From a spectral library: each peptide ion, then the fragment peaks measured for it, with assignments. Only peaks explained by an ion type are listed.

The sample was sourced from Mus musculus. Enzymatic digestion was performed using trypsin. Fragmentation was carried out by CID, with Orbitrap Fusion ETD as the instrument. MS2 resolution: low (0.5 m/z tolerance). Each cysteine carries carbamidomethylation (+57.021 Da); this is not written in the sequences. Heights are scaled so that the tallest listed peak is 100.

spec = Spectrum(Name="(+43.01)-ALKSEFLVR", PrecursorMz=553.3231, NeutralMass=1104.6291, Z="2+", data=[
    (879.49,7,"y7 13C"),
    (878.49,16,"y7"),
    (751.45,26,"y6 13C"),
    (750.46,85,"y6"),
    (664.34,6,"y5 13C"),
    (663.47,15,"y5"),
    (544.68,100,"precursor-H2O²⁺"),
    (534.39,15,"y4"),
    (496.45,29,"y8²⁺"),
    (439.94,44,"y7²⁺"),
    (387.31,5,"y3")
])
Match confidence: high, 85%